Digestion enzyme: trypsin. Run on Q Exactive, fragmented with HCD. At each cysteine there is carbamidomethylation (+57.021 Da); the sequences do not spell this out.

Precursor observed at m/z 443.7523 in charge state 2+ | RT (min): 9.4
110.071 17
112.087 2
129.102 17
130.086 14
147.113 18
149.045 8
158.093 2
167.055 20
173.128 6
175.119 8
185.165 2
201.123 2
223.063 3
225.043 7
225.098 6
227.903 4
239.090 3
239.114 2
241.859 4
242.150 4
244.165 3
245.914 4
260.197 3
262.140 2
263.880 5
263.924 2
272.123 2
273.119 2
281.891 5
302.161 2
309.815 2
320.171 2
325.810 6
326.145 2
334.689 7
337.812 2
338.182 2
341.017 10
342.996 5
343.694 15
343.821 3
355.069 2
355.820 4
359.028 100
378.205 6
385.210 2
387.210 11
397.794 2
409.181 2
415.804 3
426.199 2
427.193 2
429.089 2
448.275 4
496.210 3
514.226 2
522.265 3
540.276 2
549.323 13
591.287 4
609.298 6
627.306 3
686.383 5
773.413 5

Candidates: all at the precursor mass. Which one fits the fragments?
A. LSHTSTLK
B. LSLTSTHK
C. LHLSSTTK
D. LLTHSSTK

Which one? A, LSHTSTLK.

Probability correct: 98%
Interpreted peaks:
Imm-H	110.071
y1-H2O	129.102
y1-NH3	130.086
y1	147.113
a2	173.128
b2	201.123
y2	260.197
b3-H2O	320.171
internal SHT	326.145
y6-H2O(2+)	334.689
b3	338.182
y6(2+)	343.694
y7-H2O(2+)	378.205
y7(2+)	387.210
internal HTST	427.193
y4	448.275
y5	549.323
b6-H2O	609.298
b6	627.306
y6	686.383
y7	773.413